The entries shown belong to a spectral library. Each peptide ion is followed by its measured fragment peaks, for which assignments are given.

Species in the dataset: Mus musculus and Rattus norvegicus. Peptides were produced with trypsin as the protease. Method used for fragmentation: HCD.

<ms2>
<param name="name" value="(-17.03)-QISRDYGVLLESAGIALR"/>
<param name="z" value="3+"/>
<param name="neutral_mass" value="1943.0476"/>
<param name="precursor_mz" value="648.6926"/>
<mz>101.072 102.056 110.072 120.081 129.103 133.061 136.077 143.119 159.092 175.120 187.073 199.182 204.100 215.141 217.135 229.156 233.167 242.152 243.135 245.129 288.206 302.757 302.801 359.242 440.195 463.198 529.348 536.231 553.282 600.387 687.419 803.362 804.380 816.461 874.446 902.441 929.538 987.529 1015.527 1128.597</mz>
<h>197 164 288 917 225 833 333 217 620 545 234 199 202 139 165 134 140 165 216 152 194 195 486 157 289 132 724 169 245 326 801 469 222 521 277 999 272 229 787 176</h>
<ann>"immonium Q" "immonium E" "" "" "" "" "immonium Y" "" "" "y_1" "" "" "" "int. LE-CO" "" "" "" "int. AGI" "int. LE" "" "y_2" "" "" "y_3" "" "" "y_5" "" "" "y_6" "y_7" "" "" "y_8" "a_8" "b_8" "y_9" "a_9" "b_9" ""</ann>
</ms2>
Assignment confidence: high